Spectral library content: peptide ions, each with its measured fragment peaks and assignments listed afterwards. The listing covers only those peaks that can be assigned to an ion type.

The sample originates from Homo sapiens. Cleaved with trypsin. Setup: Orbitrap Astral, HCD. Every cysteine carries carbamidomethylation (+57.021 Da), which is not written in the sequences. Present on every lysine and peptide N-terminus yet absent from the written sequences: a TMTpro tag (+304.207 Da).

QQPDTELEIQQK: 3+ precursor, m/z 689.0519
213.087: 12.2 <internal PD>
215.139: 5.4 <internal EL-CO>
225.122: 4.4 <internal EL-H2O>
231.096: 8.2 <internal TE>
242.150: 5.5 <internal IQ>
243.134: 7.3 <internal EL>
281.681: 4.2 <y2-NH3++>
296.124: 21.4 <internal PDT-H2O>
305.214: 10.1 <intact tag>
314.134: 4.7 <internal PDT>
433.271: 25.7 <b1>
451.320: 54.7 <y1>
561.331: 100.0 <b2>
562.350: 20.1 <y2-NH3>
579.378: 37.6 <y2>
707.439: 23.7 <y3>
773.411: 14.5 <b4>
820.521: 9.2 <y4>
856.448: 6.4 <b5-H2O>
874.461: 7.2 <b5>
975.507: 4.8 <a6>
1003.501: 45.2 <b6>
1116.584: 5.2 <b7>
1245.626: 19.0 <b8>
Estimated confidence: high, 99%

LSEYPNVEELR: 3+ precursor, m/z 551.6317
136.075: 100.0 <imm(Y)>
212.102: 57.9 <internal PN>
288.203: 11.7 <y2>
305.216: 18.0 <intact tag>
417.250: 21.2 <y3>
418.299: 39.5 <b1>
428.731: 13.3 <y7++>
487.321: 15.0 <b2-H2O>
505.327: 25.0 <b2>
546.288: 42.1 <y4>
606.375: 16.5 <a3>
634.371: 88.1 <b3>
645.353: 37.5 <y5>
742.378: 14.0 <y6-NH3>
759.396: 18.9 <y6>
797.435: 45.9 <b4>
839.429: 24.4 <y7-NH3>
856.452: 43.1 <y7>
894.498: 11.6 <b5>
Estimated confidence: high, 99%

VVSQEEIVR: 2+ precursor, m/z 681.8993
175.118: 100.0 <y1>
257.161: 18.9 <y2-NH3>
274.186: 21.5 <y2>
305.214: 26.6 <intact tag>
376.287: 28.5 <a1>
387.271: 39.3 <y3>
404.283: 56.8 <b1>
474.183: 22.6 <internal SQEE>
503.350: 52.2 <b2>
516.313: 27.2 <y4>
672.891: 15.4 <precursor-H2O++>
718.445: 14.8 <b4>
847.485: 21.1 <b5>
860.450: 29.3 <y7>
948.527: 11.8 <a6>
959.510: 23.9 <y8>
976.526: 53.4 <b6>
1089.626: 12.3 <b7>
Estimated confidence: high, 99%

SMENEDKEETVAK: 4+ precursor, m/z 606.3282
244.092: 16.8 <internal EN>
305.213: 38.1 <intact tag>
392.245: 27.2 <b1>
451.320: 64.8 <y1>
505.275: 13.6 <b2-H2O>
522.358: 100.0 <y2>
523.289: 34.2 <b2>
621.424: 13.6 <y3>
624.333: 10.6 <a3>
652.330: 52.8 <b3>
677.377: 18.1 <internal EDK>
721.881: 22.6 <b7++>
722.382: 23.4 <b7++ iso1>
722.468: 20.0 <y4>
766.376: 21.8 <b4>
786.398: 24.7 <b8++>
850.920: 28.2 <b9++>
892.438: 42.3 <b10-H2O++>
Estimated confidence: high, 99%